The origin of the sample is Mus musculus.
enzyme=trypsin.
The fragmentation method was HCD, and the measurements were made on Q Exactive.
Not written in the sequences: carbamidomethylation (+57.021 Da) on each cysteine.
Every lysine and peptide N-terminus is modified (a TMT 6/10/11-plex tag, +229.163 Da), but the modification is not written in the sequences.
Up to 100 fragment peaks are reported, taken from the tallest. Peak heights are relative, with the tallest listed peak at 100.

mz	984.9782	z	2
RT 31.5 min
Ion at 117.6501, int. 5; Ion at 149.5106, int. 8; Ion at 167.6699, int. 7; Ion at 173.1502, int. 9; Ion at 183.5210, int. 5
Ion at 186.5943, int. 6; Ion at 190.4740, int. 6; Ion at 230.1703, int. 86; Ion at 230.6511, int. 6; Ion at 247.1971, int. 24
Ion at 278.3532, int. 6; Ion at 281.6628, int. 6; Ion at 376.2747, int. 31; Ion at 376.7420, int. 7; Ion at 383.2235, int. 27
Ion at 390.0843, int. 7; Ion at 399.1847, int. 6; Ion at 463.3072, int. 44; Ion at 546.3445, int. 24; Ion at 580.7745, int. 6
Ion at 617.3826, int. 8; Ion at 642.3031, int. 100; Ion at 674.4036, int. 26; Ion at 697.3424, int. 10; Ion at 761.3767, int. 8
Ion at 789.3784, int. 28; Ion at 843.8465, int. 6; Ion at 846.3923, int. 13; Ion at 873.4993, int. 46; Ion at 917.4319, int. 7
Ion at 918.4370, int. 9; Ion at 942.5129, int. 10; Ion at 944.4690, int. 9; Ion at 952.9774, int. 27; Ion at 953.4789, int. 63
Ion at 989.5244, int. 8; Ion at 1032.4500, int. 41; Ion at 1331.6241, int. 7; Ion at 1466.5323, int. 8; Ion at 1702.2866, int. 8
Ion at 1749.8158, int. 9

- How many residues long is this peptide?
  15 amino acid residues.

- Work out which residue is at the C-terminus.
  The residue is lysine (K).

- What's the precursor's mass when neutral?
  Evaluating 2 × (m/z − 1.00728) gives 1967.942 Da.

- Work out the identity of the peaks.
  376.2747 (y1 +K) | 463.3072 (y2 +S) | 383.2235 (b1 +H[Oxidation]) | 642.3031 (b4 +SGD) | 789.3784 (b5 +F) | 846.3923 (b6 +G) | 917.4319 (b7 +A) | 1032.4500 (b8 +D) | 546.3445 (y3-CH4SO) | 617.3826 (y4-CH4SO) | 674.4036 (y5-CH4SO) | 873.4993 (y7-CH4SO) | 761.3767 (a5) | 952.9774 (p-CH4SO 2+) | 230.1703 (whole tag)

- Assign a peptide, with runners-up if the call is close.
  {"H[Oxidation]SGDFGADAQGAM[Oxidation]SK": "90%"}